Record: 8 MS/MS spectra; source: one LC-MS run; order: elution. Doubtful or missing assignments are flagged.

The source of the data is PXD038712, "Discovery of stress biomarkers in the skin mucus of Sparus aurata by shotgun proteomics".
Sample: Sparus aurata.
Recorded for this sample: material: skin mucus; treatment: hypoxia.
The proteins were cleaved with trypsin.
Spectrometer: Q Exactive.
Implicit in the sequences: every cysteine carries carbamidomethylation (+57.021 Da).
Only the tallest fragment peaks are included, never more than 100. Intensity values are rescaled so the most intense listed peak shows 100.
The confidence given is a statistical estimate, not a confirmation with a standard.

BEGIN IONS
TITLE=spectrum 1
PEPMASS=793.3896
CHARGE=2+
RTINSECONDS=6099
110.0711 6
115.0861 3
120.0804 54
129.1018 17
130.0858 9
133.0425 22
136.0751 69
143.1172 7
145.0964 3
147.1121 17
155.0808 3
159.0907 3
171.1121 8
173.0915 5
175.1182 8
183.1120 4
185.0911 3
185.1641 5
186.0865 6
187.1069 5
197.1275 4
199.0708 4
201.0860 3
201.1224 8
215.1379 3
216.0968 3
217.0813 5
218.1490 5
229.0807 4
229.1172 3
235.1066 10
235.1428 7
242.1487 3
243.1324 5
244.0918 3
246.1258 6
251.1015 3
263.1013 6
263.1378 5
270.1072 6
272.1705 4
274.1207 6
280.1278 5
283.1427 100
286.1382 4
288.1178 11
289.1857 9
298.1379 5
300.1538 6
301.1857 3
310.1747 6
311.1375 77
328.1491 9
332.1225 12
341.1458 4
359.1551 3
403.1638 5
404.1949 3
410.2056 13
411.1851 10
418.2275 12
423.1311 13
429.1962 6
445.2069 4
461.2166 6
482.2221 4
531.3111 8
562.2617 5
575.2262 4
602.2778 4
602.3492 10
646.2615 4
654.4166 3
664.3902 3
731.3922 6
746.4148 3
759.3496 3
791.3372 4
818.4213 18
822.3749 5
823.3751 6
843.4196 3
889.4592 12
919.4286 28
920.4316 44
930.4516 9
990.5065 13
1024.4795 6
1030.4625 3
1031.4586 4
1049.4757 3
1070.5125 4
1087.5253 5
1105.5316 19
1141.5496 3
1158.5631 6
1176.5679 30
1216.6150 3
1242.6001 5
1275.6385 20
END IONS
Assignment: FYVADTASEALEAAK, firm, 99%
Backbone bonds with an ion: 13 of 14
Ion assignments: 120.0804 imm. F, 129.1018 y1-H2O, 130.0858 y1-NH3, 136.0751 imm. Y, 143.1172 int. VA-CO, 145.0964 int. TA-CO, 147.1121 y1, 155.0808 int. TA-H2O, 171.1121 int. VA, 173.0915 int. TA, 199.0708 int. DT-H2O, 201.0860 int. EA, 201.1224 y2-NH3, 215.1379 int. LE-CO, 217.0813 int. DT, 218.1490 y2, 235.1428 int. YV-CO, 243.1324 int. LE, 263.1378 int. YV, 270.1072 int. ADT-H2O, 283.1427 a2, 286.1382 int. VAD, 288.1178 int. ADT, 289.1857 y3, 311.1375 b2, 359.1551 int. ADTA, 410.2056 b3, 418.2275 y4, 531.3111 y5, 602.3492 y6, 731.3922 y7, 818.4213 y8, 889.4592 y9, 990.5065 y10, 1087.5253 y11-H2O, 1105.5316 y11, 1158.5631 y12-H2O, 1176.5679 y12, 1275.6385 y13

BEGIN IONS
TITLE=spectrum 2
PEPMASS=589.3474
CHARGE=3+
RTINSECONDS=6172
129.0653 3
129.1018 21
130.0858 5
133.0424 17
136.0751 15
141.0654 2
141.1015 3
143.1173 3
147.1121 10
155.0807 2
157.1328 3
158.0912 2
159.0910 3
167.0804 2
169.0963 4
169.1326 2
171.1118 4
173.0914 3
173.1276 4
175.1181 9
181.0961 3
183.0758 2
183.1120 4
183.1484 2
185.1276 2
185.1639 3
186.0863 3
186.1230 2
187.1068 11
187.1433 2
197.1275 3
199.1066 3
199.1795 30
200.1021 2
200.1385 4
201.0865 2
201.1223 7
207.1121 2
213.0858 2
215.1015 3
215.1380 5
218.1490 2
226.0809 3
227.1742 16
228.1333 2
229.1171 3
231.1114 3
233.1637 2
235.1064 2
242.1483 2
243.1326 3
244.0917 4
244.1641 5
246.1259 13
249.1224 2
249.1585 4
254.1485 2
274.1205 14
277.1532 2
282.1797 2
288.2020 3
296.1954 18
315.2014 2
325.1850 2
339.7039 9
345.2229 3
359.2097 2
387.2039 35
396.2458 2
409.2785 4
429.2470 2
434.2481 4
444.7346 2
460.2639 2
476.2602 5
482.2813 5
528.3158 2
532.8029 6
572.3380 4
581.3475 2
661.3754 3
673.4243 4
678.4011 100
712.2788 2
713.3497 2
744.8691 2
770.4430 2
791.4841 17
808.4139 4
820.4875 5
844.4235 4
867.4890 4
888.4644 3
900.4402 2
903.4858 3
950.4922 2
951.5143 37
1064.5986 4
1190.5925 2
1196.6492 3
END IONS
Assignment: no peptide assigned

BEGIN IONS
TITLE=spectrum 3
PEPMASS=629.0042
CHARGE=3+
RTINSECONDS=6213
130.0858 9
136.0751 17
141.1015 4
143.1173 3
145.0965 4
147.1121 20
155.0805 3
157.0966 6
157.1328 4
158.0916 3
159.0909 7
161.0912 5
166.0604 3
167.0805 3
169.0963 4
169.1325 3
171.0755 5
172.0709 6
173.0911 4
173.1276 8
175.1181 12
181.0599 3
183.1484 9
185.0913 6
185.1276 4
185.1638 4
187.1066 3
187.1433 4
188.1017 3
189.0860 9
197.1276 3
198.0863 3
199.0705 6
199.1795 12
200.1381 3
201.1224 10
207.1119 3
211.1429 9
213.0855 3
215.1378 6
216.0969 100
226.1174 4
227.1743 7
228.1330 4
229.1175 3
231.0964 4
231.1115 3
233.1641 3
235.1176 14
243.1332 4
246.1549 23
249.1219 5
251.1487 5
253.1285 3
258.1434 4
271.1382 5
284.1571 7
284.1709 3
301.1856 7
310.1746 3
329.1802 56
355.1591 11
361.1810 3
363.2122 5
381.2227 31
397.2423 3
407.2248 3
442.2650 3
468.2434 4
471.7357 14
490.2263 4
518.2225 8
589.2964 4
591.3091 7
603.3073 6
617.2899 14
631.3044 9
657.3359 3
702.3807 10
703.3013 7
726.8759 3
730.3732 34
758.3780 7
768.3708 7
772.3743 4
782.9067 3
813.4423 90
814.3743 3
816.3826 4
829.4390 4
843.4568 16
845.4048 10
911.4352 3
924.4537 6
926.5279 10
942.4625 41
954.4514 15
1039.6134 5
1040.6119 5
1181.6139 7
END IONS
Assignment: no confident match
A peptide near this m/z would explain some peaks: TNIIPIIEDAR/2 at m/z 627.86, with 175.1181 y1, 216.0969 b2, 246.1549 y2, 329.1802 b3, 361.1810 y3, 442.2650 b4, 490.2263 y4, 603.3073 y5, 813.4423 y7, 926.5279 y8, 1039.6134 y9

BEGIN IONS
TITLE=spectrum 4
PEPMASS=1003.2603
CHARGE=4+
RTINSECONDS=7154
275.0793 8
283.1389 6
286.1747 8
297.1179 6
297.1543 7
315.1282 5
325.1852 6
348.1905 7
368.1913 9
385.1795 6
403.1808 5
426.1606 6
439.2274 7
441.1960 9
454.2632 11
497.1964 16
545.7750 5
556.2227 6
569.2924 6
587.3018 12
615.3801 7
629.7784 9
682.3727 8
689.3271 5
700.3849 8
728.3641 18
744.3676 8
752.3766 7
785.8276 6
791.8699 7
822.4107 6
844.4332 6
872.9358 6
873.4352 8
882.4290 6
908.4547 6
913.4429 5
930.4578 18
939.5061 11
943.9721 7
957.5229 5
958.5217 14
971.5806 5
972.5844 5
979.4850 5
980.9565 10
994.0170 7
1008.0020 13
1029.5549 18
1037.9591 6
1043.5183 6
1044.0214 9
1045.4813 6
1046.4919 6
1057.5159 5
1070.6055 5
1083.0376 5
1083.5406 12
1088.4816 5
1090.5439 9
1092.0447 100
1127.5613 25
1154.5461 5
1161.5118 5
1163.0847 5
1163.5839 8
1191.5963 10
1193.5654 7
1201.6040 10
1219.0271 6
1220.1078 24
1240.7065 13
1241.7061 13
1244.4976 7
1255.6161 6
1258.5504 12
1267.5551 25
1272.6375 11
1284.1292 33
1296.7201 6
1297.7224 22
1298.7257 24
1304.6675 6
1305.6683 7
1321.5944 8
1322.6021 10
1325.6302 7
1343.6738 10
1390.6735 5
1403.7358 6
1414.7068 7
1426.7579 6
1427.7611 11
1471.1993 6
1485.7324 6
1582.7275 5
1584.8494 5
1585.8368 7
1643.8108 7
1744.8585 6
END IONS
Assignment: not identified

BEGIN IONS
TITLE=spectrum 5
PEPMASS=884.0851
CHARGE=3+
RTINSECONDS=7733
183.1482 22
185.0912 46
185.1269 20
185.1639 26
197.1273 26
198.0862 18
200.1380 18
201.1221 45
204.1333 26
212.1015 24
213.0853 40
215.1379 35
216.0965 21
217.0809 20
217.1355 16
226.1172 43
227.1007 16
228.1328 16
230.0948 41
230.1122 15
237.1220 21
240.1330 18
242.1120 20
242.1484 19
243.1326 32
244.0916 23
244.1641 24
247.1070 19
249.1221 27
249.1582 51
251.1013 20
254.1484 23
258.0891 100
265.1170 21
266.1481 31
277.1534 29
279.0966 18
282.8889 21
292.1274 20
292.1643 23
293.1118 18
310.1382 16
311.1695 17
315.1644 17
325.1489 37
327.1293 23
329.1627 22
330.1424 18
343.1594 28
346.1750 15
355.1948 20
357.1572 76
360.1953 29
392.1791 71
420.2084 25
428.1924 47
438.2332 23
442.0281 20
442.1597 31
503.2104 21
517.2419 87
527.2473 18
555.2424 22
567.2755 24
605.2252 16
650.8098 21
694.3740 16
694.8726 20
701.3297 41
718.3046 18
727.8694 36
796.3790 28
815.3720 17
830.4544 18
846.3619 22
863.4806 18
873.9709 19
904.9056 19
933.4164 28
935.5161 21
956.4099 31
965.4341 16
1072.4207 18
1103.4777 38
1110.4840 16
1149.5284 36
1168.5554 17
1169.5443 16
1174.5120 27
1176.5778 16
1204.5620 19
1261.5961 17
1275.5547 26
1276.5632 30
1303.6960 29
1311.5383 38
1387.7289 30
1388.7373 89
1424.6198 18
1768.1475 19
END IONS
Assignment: no peptide assigned

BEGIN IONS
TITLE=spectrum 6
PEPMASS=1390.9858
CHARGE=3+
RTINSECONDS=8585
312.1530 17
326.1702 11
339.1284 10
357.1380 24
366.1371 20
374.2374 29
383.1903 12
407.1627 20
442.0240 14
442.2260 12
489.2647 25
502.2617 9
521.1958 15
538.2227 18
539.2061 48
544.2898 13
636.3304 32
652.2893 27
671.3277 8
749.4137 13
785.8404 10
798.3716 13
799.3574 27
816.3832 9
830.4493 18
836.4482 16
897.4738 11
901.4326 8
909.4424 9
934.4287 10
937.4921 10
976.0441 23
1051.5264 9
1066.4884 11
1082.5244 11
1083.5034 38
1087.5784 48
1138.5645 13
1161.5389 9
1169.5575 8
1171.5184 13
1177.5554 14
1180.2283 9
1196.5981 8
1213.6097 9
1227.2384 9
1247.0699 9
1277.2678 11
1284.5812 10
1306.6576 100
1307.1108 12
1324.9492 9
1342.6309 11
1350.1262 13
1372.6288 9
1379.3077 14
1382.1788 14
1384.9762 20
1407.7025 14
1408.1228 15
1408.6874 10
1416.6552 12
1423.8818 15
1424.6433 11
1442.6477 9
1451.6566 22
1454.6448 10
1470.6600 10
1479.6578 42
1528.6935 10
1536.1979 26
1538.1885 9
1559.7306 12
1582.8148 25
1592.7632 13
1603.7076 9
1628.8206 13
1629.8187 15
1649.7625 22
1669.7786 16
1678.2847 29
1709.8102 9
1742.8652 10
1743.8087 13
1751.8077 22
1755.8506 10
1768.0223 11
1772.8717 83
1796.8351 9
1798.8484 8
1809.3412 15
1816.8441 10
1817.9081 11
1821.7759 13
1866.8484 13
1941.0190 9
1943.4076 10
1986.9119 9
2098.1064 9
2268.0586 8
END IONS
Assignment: no confident match

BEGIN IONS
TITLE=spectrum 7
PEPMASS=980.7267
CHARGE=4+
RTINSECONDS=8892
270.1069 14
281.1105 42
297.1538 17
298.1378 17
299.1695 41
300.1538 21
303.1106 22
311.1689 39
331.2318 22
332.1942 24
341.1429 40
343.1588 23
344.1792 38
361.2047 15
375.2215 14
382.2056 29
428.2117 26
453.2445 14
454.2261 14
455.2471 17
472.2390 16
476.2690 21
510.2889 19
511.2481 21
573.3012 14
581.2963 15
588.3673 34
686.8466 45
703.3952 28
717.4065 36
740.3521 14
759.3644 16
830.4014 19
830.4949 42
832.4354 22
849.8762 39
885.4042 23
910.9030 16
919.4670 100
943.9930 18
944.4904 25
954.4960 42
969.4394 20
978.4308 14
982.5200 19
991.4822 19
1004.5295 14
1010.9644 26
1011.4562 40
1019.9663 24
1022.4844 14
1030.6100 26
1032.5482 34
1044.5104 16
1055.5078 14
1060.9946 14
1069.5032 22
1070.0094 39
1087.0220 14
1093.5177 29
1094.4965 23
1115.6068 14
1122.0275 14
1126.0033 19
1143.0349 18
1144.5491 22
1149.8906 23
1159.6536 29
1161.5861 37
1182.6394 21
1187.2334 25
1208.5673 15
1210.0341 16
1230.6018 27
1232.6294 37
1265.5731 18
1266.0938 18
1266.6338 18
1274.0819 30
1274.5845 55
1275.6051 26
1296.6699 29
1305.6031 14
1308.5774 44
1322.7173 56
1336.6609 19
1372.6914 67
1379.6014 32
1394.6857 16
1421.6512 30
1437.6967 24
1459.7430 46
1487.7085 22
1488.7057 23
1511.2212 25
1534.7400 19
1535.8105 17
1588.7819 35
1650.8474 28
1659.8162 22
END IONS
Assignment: unknown

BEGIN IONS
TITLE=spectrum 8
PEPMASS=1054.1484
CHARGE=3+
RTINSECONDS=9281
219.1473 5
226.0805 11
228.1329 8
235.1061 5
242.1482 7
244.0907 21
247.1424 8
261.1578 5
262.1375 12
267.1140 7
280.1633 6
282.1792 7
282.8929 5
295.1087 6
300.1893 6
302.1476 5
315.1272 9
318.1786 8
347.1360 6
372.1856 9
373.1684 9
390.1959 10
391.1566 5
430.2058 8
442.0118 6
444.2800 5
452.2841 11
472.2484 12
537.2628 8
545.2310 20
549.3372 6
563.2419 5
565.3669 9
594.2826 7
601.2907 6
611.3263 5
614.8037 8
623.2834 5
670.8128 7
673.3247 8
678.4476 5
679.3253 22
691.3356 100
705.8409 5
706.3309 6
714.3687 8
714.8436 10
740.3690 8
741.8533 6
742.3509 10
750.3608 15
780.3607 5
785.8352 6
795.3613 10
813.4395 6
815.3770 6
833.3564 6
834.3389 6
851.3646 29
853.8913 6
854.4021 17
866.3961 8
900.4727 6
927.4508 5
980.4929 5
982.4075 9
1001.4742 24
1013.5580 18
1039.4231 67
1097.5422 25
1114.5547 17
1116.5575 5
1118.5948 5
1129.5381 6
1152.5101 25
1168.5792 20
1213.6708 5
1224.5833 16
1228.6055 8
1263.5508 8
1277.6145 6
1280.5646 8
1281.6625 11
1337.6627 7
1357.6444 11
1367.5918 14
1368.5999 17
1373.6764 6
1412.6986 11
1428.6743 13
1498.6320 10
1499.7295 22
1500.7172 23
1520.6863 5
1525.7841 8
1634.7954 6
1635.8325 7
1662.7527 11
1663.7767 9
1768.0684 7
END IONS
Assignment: unidentified